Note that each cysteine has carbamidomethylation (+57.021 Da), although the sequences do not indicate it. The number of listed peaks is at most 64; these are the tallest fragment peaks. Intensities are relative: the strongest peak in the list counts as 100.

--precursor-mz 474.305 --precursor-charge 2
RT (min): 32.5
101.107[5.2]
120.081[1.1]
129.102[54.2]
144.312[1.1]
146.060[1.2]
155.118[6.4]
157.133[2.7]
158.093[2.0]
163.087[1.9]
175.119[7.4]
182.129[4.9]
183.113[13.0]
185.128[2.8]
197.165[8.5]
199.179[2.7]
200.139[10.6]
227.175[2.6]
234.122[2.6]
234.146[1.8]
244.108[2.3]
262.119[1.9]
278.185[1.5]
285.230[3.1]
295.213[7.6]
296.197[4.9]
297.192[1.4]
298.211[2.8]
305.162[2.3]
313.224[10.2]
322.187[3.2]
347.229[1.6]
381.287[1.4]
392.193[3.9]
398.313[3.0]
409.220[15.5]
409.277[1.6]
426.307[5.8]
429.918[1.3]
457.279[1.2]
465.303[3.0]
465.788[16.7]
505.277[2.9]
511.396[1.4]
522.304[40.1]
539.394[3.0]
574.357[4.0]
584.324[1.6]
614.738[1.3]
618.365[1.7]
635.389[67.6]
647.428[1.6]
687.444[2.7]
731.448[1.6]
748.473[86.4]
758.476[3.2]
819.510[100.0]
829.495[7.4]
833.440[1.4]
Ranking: {"KAILLSFR": "99%"}
Chemical formula: C45H78N12O10
Intensity explained: 79%
Bonds covered: 7 of 7
Protein match: 2,3,4,5-tetrahydropyridine-2,6-dicarboxylate N-succinyltransferase (dapD, A0A0D8FWR3)
Measured neutral mass: 946.595 Da
Order not shown by the fragments: none
Peak labels: a1+ (101.107), Imm-F (120.081), internal AI-CO (157.133), y1-NH3+ (158.093), y1+ (175.119), b2-H2O+ (182.129), b2-NH3+ (183.113), internal AI (185.128), b2+ (200.139), internal IL (227.175), a3+ (285.230), b3-H2O+ (295.213), b3-NH3+ (296.197), internal AIL (298.211), y2-NH3+ (305.162), b3+ (313.224), y2+ (322.187), y3-NH3+ (392.193), a4+ (398.313), y3+ (409.220), b4-NH3+ (409.277), b4+ (426.307), precursor-H2O++ (465.303), precursor-NH3++ (465.788), y4-NH3+ (505.277), a5+ (511.396), y4+ (522.304), b5+ (539.394), y5-NH3+ (618.365), y5+ (635.389), y6-NH3+ (731.448), y6+ (748.473), y7+ (819.510)
Probable second peptide in the scan: WALVGALSK (2+), giving y2+ (234.146), y3+ (347.229), y6+ (574.357), y7+ (687.444), y8+ (758.476)

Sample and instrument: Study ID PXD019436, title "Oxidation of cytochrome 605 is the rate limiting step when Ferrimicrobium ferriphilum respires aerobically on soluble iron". This one is from Ferrimicrobium acidiphilum DSM 19497. Experimental condition: strain: DSM 19497; material: cells. The enzyme used for digestion was trypsin. Precursors were fragmented using HCD; instrument: Orbitrap Fusion.